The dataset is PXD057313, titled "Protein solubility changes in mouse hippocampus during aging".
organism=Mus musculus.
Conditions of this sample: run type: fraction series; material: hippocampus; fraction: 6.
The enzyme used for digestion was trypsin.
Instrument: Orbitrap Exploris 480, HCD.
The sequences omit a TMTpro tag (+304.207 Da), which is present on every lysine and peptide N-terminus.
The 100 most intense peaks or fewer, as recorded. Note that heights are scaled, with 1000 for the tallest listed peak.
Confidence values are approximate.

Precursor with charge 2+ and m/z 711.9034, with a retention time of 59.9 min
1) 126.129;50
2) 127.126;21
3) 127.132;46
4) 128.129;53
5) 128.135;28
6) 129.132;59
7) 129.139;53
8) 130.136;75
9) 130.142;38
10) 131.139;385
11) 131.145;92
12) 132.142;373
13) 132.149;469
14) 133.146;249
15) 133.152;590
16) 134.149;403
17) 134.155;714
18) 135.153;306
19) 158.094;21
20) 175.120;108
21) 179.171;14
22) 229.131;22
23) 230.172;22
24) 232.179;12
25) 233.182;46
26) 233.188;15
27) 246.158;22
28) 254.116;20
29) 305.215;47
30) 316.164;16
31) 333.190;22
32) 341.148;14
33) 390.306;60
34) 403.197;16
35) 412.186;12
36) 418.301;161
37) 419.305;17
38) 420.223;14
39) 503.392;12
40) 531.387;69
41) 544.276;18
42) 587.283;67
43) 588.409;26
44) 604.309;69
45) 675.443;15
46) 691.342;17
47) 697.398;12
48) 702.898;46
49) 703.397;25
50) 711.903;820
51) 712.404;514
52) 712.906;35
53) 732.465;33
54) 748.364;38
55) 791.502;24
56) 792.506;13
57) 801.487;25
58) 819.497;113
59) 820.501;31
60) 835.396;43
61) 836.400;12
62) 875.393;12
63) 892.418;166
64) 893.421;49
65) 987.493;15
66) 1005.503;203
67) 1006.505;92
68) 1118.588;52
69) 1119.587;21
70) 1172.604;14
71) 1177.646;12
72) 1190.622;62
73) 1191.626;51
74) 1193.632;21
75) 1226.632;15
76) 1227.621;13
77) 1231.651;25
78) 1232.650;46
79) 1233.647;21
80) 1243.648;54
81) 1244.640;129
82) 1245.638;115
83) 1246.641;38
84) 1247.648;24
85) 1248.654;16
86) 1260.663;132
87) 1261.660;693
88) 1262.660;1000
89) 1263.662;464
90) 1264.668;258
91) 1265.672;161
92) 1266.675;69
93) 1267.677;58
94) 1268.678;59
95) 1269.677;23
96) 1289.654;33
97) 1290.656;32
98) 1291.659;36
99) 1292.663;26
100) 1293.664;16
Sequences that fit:
* LLGSGSPSSSAR, probability 99%
Mods: only the fixed ones | Theoretical neutral mass: 1421.7799 Da | Backbone bonds with an ion: 10 of 11 | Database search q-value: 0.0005 | Protein match: Peripherin (Prph, P15331) | Neutral mass: 1421.792 Da
What each peak is:
ion	m/z
y1	175.12
y2	246.16
y3	333.19
y4	420.22
y6	604.31
y7	691.34
y8	748.36
y9	835.40
y10	892.42
y11	1005.50
b1	418.30
b2	531.39
b3	588.41
b4	675.44
b5	732.47
b6	819.50
b10	1177.65
y1-NH3	158.09
y2-NH3	229.13
y3-NH3	316.16
y4-NH3	403.20
y6-NH3	587.28
y10-NH3	875.39
y11-H2O	987.49
b6-H2O	801.49
a1	390.31
a2	503.39
a6	791.50
precursor-H2O^2+	702.90
precursor^2+	711.90
intact tag	305.22
reporter ion	126.13
reporter ion	127.13
reporter ion	127.13
reporter ion	128.13
reporter ion	128.14
reporter ion	129.13
reporter ion	129.14
reporter ion	130.14
reporter ion	130.14
reporter ion	131.14
reporter ion	131.15
reporter ion	132.14
reporter ion	132.15
reporter ion	133.15
reporter ion	133.15
reporter ion	134.15
reporter ion	134.16
reporter ion	135.15
b1 13C	419.31
precursor-H2O^2+ 13C	703.40
precursor^2+ 13C	712.40
precursor^2+ 13C2	712.91
a6 13C	792.51
b6 13C	820.50
y9 13C	836.40
y10 13C	893.42
y11 13C	1006.51